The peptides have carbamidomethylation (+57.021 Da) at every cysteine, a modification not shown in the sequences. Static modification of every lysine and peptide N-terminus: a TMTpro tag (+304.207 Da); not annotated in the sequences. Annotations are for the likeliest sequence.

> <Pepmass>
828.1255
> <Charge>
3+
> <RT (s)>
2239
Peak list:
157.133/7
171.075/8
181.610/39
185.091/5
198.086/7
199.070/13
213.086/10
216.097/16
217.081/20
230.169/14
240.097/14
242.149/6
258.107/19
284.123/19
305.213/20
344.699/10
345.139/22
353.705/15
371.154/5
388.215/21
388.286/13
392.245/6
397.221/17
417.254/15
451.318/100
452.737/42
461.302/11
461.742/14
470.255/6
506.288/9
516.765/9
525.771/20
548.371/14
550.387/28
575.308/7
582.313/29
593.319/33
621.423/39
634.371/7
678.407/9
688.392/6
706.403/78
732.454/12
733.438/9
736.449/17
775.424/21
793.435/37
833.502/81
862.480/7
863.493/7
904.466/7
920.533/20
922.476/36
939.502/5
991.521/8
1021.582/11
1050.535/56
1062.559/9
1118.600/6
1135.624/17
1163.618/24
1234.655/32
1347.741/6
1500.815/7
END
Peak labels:
| m/z | ion |
|---|---|
| 451.32 | y1 |
| 550.39 | y2 |
| 621.42 | y3 |
| 736.45 | y4 |
| 833.50 | y5 |
| 417.25 | y5^2 |
| 920.53 | y6 |
| 1021.58 | y7 |
| 1135.62 | y8 |
| 392.25 | b1 |
| 506.29 | b2 |
| 593.32 | b3 |
| 706.40 | b4 |
| 793.44 | b5 |
| 922.48 | b6 |
| 1050.54 | b7 |
| 1163.62 | b8 |
| 1234.66 | b9 |
| 1347.74 | b10 |
| 1118.60 | y8-NH3 |
| 575.31 | b3-H2O |
| 688.39 | b4-H2O |
| 775.42 | b5-H2O |
| 904.47 | b6-H2O |
| 678.41 | a4 |
| 185.09 | int SP |
| 198.09 | int NT-H2O |
| 199.07 | int SE-H2O |
| 213.09 | int PD |
| 216.10 | int NT |
| 217.08 | int SE |
| 240.10 | int EQ-H2O |
| 242.15 | int QL |
| 258.11 | int EQ |
| 284.12 | int PDA |
| 345.14 | int SEQ |
| 371.15 | int SPDA |
| 305.21 | tag ion |
Proposed peptide: SNSLSEQLAINTSPDAVK
Confidence in the match: 0.99
Molecular formula: C94[13C]14H182N24[15N]4O37; Calculated mass: 2481.3572 Da; Intensity explained: 71%; Cleavages seen: 17 of 17; Protein: FK506-binding protein 15 (FKBP15, Q5T1M5); Position in protein: 344-361; Taxon: Homo sapiens; Order not fixed by the main ion series: none

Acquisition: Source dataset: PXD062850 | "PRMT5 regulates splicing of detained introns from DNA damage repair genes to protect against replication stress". In terms of species, the sample is from Homo sapiens. Enzyme: trypsin. Instrument: Orbitrap Eclipse; fragmentation: HCD.